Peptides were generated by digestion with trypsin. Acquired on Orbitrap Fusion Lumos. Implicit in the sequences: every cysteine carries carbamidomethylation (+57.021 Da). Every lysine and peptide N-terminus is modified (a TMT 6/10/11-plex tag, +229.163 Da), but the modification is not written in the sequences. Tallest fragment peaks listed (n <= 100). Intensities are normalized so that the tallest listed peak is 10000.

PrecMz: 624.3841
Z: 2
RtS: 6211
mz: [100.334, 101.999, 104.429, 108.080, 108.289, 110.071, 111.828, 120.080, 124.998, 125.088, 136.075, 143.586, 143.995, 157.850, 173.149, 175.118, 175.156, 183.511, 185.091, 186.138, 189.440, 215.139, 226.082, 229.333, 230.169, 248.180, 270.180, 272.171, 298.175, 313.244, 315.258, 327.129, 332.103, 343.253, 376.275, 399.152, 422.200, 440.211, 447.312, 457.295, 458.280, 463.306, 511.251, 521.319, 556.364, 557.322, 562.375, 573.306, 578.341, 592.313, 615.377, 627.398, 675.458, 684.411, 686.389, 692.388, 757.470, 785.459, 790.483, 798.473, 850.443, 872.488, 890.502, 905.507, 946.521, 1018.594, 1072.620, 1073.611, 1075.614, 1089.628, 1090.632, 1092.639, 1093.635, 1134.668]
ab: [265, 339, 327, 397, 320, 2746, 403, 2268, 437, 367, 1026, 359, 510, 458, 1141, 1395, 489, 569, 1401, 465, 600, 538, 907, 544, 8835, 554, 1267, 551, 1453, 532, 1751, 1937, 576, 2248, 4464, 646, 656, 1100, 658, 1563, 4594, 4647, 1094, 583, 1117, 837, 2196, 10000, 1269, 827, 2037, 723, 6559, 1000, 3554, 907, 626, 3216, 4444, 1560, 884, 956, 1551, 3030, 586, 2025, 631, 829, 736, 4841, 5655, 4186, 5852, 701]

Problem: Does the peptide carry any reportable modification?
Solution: No, none to report.

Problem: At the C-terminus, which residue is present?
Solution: The residue is lysine (K).

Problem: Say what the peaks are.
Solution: y1 = 376.275; y2 = 463.306; y3 = 562.375; y4 = 675.458; y5 = 790.483; y6 = 905.507; b1 = 343.253; b2 = 458.280; b3 = 573.306; b4 = 686.389; b5 = 785.459; b6 = 872.488; a1 = 315.258; precursor-18(2+) = 615.377; tag ion = 230.169

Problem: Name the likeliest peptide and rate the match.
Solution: LDDLVSK
ID confidence: 99%

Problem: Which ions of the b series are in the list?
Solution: b1, b2, b3, b4, b5 and b6.

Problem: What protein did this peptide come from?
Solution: YKT6 v-SNARE homolog (YKT6, A0ABI7XEQ1), residues 299 to 305.

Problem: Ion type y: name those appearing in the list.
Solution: y1, y2, y3, y4, y5 and y6.